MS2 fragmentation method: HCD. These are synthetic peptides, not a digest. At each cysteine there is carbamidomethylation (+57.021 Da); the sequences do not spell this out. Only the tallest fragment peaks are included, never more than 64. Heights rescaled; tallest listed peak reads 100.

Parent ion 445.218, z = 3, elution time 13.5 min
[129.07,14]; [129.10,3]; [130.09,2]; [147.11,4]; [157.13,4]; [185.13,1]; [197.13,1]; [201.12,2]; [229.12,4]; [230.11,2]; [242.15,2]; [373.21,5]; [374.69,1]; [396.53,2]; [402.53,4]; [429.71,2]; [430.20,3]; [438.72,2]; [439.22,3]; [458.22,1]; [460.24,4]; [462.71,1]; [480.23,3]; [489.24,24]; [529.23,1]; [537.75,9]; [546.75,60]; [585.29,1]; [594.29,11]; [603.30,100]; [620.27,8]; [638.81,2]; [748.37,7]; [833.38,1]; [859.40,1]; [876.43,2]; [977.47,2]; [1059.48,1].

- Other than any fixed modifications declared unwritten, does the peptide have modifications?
  No modifications to list.

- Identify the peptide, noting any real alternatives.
  GALDTQKCSPEK
Chance of being right: 0.99

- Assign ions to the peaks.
  y10(2+) 603.30
y9(2+) 546.75
y8(2+) 489.24
b2 129.07
y10-H2O(2+) 594.29
y9-H2O(2+) 537.75
y5 620.27
y6 748.37
y3 373.21
internal AL-CO 157.13
y1 147.11
internal LD 229.12
y4 460.24
y10(3+) 402.53
y1-H2O 129.10
y7-NH3(2+) 430.20
precursor-H2O(3+) 439.22
y8-H2O(2+) 480.23
y11(2+) 638.81
internal TQ 230.11
y7 876.43
y8 977.47
internal LD-CO 201.12
y7-H2O(2+) 429.71
b3 242.15
y7(2+) 438.72
y1-NH3 130.09
internal AL 185.13
y6(2+) 374.69
b5 458.22
y7-NH3 859.40